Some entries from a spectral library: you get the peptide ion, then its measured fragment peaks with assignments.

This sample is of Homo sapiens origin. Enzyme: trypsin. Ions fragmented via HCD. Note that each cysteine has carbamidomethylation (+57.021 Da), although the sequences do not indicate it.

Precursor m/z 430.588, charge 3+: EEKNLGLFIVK
    506.334/100% y4
    246.181/72% y2
    120.081/58% Imm-F
    483.220/56% b4-H2O
    129.103/47% y1-H2O
    261.160/45% int LF
    147.113/43% y1
    233.165/39% int LF-CO
    360.029/38%
    359.266/37% y3
    653.326/37% b6-H2O
    676.439/37% y6
    208.953/35%
    369.177/33% b3-H2O
    636.300/32%
    361.027/31%
    619.418/30% y5
    465.209/21%
    130.086/18% y1-NH3
    210.950/18%
    276.145/18%
    318.182/16% int GLF
    253.671/16% y4(2+)
    359.029/16%
    554.355/15%
    284.658/13%
    320.920/13%
    466.200/11%
    374.244/11% int LFI
    596.305/11% b5-H2O
    143.118/10% int LG-CO
    749.384/10%
    426.199/10%
    625.331/9%
    228.171/9% y2-H2O
    413.251/9% int KNLG
    766.409/8% b7-H2O
    396.224/8%
    185.165/8% int IV-CO
    540.241/7%
    618.289/7%
    304.656/7%
    501.230/7% b4
    671.336/6% b6
    635.315/6%
    267.139/6%
    136.076/6%
    318.923/6%
    579.279/6%
    497.813/5%
    526.336/5%
    241.082/5% b2-H2O
    608.305/5%
    171.113/5% int LG
    167.056/5%
    351.168/5%
    157.134/4%
    344.975/4%
    213.160/4% int IV
    360.228/4% int FIV
    327.168/4% b6-H2O(2+)
    516.333/4% y9(2+)
    231.098/4% a2
    738.408/4%
Confidence in the match: 0.99

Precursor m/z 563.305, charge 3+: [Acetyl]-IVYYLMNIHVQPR
    128.107/100% a1
    580.929/95%
    212.164/94%
    227.175/88% a2
    595.283/70%
    636.357/66% y5
    136.076/48% Imm-Y
    327.134/48% int YY
    299.139/45% int YY-CO
    994.525/39% y8
    255.170/38% b2
    545.906/37%
    863.485/37% y7
    499.299/34% y4
    554.308/34% y9(2+)
    480.257/34%
    120.081/31%
    717.371/30% y11(2+)
    400.230/29% y3
    795.399/28%
    1107.610/27% y9
    272.172/23% y2
    635.840/22% y10(2+)
    160.043/22%
    527.895/20%
    497.767/19% y8(2+)
    199.180/19%
    924.441/19%
    133.086/18%
    230.175/18%
    749.443/17% y6
    526.895/16%
    249.160/15% int YL-CO
    440.219/15% int YYL
    708.368/14%
    173.129/14%
    175.119/14% y1
    409.219/14%
    172.206/14%
    201.123/14%
    544.905/13%
    663.297/13%
    225.196/11%
    229.118/11%
    645.286/11%
    211.180/11%
    765.324/11%
    318.682/10% y5(2+)
    159.076/10%
    241.191/10%
    277.154/10% int YL
    245.077/9%
    177.112/9%
    204.134/8%
    601.304/8%
    392.145/8%
    432.247/8% y7(2+)
    263.103/8%
    235.107/8%
    1023.508/7%
    550.216/7%
    906.437/7%
    181.170/7%
    418.234/7% b3
Confidence in the match: 0.99

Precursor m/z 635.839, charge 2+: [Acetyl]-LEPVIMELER
    128.107/100% a1
    986.534/81% y8
    790.412/41% y6
    257.149/39% a2
    169.133/38% int PV-CO
    197.128/36% int PV
    493.771/34% y8(2+)
    772.380/28%
    225.123/28% int EL-H2O
    1029.482/25%
    285.144/25% b2
    677.328/25% y5
    625.312/22%
    900.440/20%
    215.139/16% int EL-CO
    1116.510/15%
    175.119/14% y1
    243.134/14% int EL
    159.113/12%
    120.081/12%
    889.481/11% y7
    187.108/10%
    310.212/9% int PVI
    524.265/9%
    201.123/9%
    354.166/8%
    546.288/8% y4
    207.113/8%
    136.076/8%
    102.055/7% Imm-E
    453.228/6%
    689.393/6%
    417.245/6% y3
    211.144/6%
    229.155/6%
    267.134/6% b2-H2O
    322.187/5%
    589.283/5%
    239.139/5%
    229.118/5%
    802.477/5%
    185.165/4% int VI-CO
    173.128/4%
    984.541/4%
    784.424/4%
    358.160/4%
    883.413/4%
    133.086/4%
    101.071/4%
    187.144/4%
    144.066/4%
    441.719/4%
    500.235/4%
    565.341/3%
    89.060/3%
    1012.460/3%
    576.309/3%
    915.562/3%
    258.108/3%
    382.196/3% b3
    389.203/3%
    240.098/3%
    185.128/3%
    213.160/3% int VI
Confidence in the match: 0.99

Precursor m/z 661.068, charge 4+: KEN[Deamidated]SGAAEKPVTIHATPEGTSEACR
    129.102/100%
    1006.423/39% y9
    503.715/38% y9(2+)
    632.829/32%
    110.071/32% Imm-H
    240.134/17% b2-H2O
    780.328/16% y7
    863.412/16% y16(2+)
    545.948/15% b16(3+)
    788.339/13% b8
    622.260/11% y5
    488.587/10% b14(3+)
    818.418/9% b16(2+)
    227.102/9% int PE
    406.186/9% y3
    373.171/9% b3
    512.266/8% b15(3+)
    136.075/8%
    663.848/7% b13(2+)
    147.112/7%
    175.119/7% y1
    909.369/7% y8
    1107.470/7% y10
    539.946/7%
    732.377/7% b14(2+)
    554.240/6% y10(2+)
    659.295/6% b7
    657.064/6% prec-NH3(4+)+i
    258.144/6% b2
    655.647/6%
    102.055/6% Imm-E
    260.196/5%
    655.992/5%
    1178.508/5% y11
    199.107/5% int TP
    494.710/5% y9-H2O(2+)
    656.567/5% prec-H2O(4+)
    656.816/5% prec-NH3(4+)
    916.434/5% b9
    203.121/5%
    809.414/5% b16-H2O(2+)
    535.227/4% y4
    169.133/4% int PV-CO
    720.401/4%
    949.495/4%
    197.128/4% int PV
    101.071/4%
    854.409/4% y16-H2O(2+)
    584.302/4%
    723.308/4% y6
    376.692/4%
    588.263/4% b6
    662.991/4%
    767.893/4% b15(2+)
    652.558/3%
    539.296/3%
    530.615/3%
    284.123/3% int PEG
    832.383/3%
    855.400/3%
    209.103/3% int HA
    130.086/3%
    155.081/3%
    655.336/3% b13-NH3(2+)
Confidence in the match: 0.99

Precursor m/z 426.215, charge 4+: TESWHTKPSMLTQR
    404.226/100% y3
    203.103/45% a2
    517.310/39% y4
    231.098/30% b2
    303.178/24% y2
    175.119/21% y1
    140.071/21%
    185.092/14% int PS
    168.066/13%
    145.032/13%
    832.435/12% y7
    246.124/10% int SW-CO
    129.102/8%
    274.120/8% int SW
    110.071/8% Imm-H
    239.114/8% int HT
    411.177/7% int SWH
    499.300/5% y4-H2O
    159.092/4% Imm-W
    213.089/4% b2-H2O
    170.045/3%
    955.440/3%
    360.199/3%
    648.354/3% y5
    937.425/3%
    1091.035/3%
    120.081/3%
    286.151/3% y2-NH3
    187.087/3%
    230.152/3% int TK
    706.382/3%
    735.380/3% y6
    274.187/3%
    775.467/3%
    1193.625/2%
    167.082/2% int PS-H2O
    132.081/2%
    494.212/2%
    814.411/2%
    305.995/2%
    575.991/2%
    217.139/2%
    394.117/2%
    187.072/2%
    386.214/2% y3-H2O
    197.128/2%
    293.327/2%
    203.257/2%
    155.117/2%
    130.065/1%
    147.112/1%
    185.079/1%
    119.081/1%
    181.137/1%
    115.087/1%
    136.075/1%
Confidence in the match: 0.99